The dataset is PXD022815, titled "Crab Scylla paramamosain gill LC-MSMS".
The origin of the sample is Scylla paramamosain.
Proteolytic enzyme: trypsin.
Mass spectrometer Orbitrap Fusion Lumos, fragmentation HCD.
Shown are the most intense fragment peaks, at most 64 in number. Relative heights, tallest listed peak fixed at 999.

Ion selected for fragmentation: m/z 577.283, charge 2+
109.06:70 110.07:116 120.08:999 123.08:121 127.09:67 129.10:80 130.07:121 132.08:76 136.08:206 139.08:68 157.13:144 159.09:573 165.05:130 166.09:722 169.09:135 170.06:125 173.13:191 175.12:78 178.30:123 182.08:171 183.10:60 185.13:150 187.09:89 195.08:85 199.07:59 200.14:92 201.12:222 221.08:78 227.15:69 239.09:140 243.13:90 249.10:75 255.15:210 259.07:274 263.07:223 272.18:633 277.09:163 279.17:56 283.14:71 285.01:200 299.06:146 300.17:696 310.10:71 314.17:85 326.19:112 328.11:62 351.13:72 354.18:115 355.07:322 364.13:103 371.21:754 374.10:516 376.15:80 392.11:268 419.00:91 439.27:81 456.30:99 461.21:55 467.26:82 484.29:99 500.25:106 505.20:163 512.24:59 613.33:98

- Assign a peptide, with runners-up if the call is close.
  WLAIEM[Oxidation]DLF
Reliability: 99%

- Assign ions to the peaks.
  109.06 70 unknown
110.07 116 unknown
120.08 999 F immonium
123.08 121 unknown
127.09 67 unknown
129.10 80 unknown
130.07 121 unknown
132.08 76 unknown
136.08 206 unknown
139.08 68 unknown
157.13 144 unknown
159.09 573 W immonium
165.05 130 unknown
166.09 722 y1
169.09 135 unknown
170.06 125 unknown
173.13 191 unknown
175.12 78 unknown
178.30 123 unknown
182.08 171 unknown
183.10 60 unknown
185.13 150 unknown
187.09 89 unknown
195.08 85 unknown
199.07 59 unknown
200.14 92 unknown
201.12 222 unknown
221.08 78 unknown
227.15 69 unknown
239.09 140 unknown
243.13 90 unknown
249.10 75 unknown
255.15 210 unknown
259.07 274 unknown
263.07 223 unknown
272.18 633 a2
277.09 163 unknown
279.17 56 y2
283.14 71 unknown
285.01 200 unknown
299.06 146 unknown
300.17 696 b2
310.10 71 unknown
314.17 85 AIE internal
326.19 112 unknown
328.11 62 unknown
351.13 72 unknown
354.18 115 unknown
355.07 322 unknown
364.13 103 unknown
371.21 754 b3
374.10 516 EM[Oxidation]D-H2O internal
376.15 80 M[Oxidation]DL internal
392.11 268 EM[Oxidation]D internal
419.00 91 unknown
439.27 81 unknown
456.30 99 a4
461.21 55 AIEM[Oxidation] internal
467.26 82 unknown
484.29 99 b4
500.25 106 unknown
505.20 163 IEM[Oxidation]D internal
512.24 59 unknown
613.33 98 b5

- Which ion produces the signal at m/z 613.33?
  The ion at m/z 613.33 is b5, corresponding to the first 5 residues (WLAIE), charge 1+.

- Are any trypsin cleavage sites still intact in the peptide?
  It has none.

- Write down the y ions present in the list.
  y1 and y2.